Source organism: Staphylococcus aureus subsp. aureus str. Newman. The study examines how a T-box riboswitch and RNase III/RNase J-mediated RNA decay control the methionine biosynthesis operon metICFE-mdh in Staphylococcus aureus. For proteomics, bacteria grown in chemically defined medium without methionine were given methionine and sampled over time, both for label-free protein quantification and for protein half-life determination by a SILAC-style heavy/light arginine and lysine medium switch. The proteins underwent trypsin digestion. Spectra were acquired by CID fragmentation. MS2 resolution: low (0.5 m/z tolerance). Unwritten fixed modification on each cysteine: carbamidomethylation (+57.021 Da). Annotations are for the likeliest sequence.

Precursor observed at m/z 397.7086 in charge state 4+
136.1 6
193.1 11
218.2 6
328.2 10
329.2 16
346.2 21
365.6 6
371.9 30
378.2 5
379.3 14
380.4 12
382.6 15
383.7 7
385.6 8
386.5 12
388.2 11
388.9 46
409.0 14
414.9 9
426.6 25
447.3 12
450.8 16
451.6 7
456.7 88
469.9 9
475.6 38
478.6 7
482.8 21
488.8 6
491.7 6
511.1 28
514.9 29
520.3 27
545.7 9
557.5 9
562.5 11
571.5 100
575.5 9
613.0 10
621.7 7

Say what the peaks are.
imm(Y)	136.1
a2	193.1
y2	218.2
y3-H2O or y9^3	328.2
y3	346.2
y4	447.3
y13^3	456.7
y9^2	491.7
b10^2	514.9
y10^2	520.3
b11-H2O^2	562.5
b11^2	571.5
b12-H2O^2	613.0
b12^2	621.7

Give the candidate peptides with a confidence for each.
GYKAEGLHGDITQAK
Estimated probability: 0.99
Close rivals: none

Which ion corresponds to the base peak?
Ion: b11^2. m/z: 571.5. Corresponds to the first 11 residues (GYKAEGLHGDI), charge 2+.

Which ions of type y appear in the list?
y2, y3, y4, y9, y10 and y13.

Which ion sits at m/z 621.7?
The annotation at m/z 621.7 is b12^2, which stands for the first 12 residues (GYKAEGLHGDIT), charge 2+.

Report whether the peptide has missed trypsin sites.
Cleavage was missed after K3, for a total of 1.